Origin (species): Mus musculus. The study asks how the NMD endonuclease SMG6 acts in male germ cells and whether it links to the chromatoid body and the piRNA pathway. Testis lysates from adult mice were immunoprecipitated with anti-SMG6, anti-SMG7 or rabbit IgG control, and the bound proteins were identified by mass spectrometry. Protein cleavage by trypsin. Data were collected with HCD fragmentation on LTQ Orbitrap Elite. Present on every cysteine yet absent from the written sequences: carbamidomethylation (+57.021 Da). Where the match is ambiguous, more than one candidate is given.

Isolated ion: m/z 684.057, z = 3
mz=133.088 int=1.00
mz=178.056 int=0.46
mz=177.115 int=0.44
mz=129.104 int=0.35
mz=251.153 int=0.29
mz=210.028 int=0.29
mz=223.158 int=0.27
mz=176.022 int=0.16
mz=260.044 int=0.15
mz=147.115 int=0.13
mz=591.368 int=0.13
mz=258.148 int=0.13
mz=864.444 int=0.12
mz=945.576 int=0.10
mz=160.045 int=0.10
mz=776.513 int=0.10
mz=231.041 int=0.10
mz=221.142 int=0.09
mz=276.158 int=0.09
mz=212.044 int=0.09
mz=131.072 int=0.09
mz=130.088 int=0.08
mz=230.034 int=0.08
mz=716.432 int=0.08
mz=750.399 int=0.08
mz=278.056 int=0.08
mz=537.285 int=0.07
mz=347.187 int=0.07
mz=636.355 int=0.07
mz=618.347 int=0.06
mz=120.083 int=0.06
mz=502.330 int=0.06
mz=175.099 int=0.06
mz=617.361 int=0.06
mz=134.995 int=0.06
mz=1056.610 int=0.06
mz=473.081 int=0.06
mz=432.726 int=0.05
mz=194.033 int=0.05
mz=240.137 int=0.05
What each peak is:
| m/z | ion |
|---|---|
| 147.115 | y1 +K |
| 276.158 | y2 +E |
| 502.330 | y4 +LL |
| 617.361 | y5 +D |
| 716.432 | y6 +V |
| 945.576 | y8 +TK |
| 251.153 | b2 +HL |
| 537.285 | b5 +NAT |
| 636.355 | b6 +V |
| 750.399 | b7 +N |
| 864.444 | b8 +N |
| 432.726 | b8++ |
| 129.104 | y1-H2O |
| 130.088 | y1-NH3 |
| 258.148 | y2-H2O |
| 1056.610 | y9-NH3 |
| 347.187 | b3-H2O |
| 618.347 | b6-H2O |
| 223.158 | a2 |
Best hit: HLNATVNNLQTKVDLLEK
Certainty: 90%
Monoisotopic mass: 2049.1219 Da
Intensity explained: 38%
Bonds covered: 11 of 17
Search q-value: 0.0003
Protein: Protein RUFY3 (Rufy3, Q9D394)
Organism: Mus musculus
Precursor neutral mass: 2049.149 Da
Order not fixed by the main ion series: H1-L2, N3-T5, L9-Q10, T11-K12